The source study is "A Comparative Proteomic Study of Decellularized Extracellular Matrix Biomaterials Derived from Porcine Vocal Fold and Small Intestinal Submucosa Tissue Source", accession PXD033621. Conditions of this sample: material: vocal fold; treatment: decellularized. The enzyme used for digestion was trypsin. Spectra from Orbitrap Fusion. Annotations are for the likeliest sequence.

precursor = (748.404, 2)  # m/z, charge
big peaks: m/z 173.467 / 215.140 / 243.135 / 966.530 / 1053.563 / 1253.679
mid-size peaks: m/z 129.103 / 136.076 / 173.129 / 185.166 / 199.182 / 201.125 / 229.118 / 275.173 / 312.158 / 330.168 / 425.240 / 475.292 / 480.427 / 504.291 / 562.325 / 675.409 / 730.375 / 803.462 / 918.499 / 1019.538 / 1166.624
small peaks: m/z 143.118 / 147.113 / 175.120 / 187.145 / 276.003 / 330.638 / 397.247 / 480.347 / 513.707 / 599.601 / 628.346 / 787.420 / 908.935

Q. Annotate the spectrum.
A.
mz,ion
147.113,y1 +K
275.173,y2 +Q
475.292,y4 +SL
562.325,y5 +S
675.409,y6 +L
803.462,y7 +Q
966.530,y8 +Y
1053.563,y9 +S
1253.679,y11 +SL
243.135,b2 +LE
330.168,b3 +S
129.103,y1-H2O
312.158,b3-H2O
425.240,b4-H2O
215.140,a2
173.129,internal SL-CO
201.125,internal SL
136.076,Imm-Y

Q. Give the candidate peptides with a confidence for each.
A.
#1 LESLSYQLSSLQK (0.99)

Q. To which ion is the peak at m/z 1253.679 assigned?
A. m/z 1253.679 is labelled y11, which refers to the last 11 residues (SLSYQLSSLQK), charge 1+.